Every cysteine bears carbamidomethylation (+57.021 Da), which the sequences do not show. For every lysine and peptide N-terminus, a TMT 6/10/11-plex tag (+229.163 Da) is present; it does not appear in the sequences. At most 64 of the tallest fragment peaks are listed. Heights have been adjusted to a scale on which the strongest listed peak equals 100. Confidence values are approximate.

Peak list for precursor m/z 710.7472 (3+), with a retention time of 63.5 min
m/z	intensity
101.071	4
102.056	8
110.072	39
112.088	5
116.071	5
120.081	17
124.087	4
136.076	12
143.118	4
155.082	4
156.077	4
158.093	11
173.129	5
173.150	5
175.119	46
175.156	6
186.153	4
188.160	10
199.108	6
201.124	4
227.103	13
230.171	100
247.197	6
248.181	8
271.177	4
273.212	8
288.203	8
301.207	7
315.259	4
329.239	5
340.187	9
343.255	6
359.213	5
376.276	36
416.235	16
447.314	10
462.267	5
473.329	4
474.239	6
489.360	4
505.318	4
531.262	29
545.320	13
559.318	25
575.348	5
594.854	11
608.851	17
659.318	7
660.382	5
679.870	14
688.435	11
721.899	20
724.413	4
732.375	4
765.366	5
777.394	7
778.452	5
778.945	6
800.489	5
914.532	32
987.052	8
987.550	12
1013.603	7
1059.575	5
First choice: ADDQTKVPEIISSIR 99%
PTMs: only the fixed ones; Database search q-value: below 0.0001; Organism: Mus musculus; Neutral mass: 2129.220 Da; Order taken from the database: T5-K6, P8-E9
Marked peaks: 230.171 [cleaved tag]; 175.119 [y1]; 914.532 [y8]; 531.262 [b3]; 559.318 [b6++]; 721.899 [b9++]; 608.851 [b7++]; 416.235 [b2]; 158.093 [y1-NH3]; 688.435 [y6]; 340.187 [internal PEI]; 102.056 [imm. E]; 273.212 [a1]; 288.203 [y2]; 1013.603 [y9]; 301.207 [b1]; 659.318 [b4]; 800.489 [y12++]; 575.348 [y5]; 112.088 [imm. R-NH3]; 462.267 [y4]; 271.177 [y2-NH3]; 101.071 [imm. Q]

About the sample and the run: The sample was obtained from Mus musculus. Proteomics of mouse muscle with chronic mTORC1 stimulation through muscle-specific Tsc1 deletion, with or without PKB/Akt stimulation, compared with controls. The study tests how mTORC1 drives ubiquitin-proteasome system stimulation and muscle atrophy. Conditions of this sample: material: skeletal muscle. Digestion protease: trypsin. Instrument = Q Exactive HF.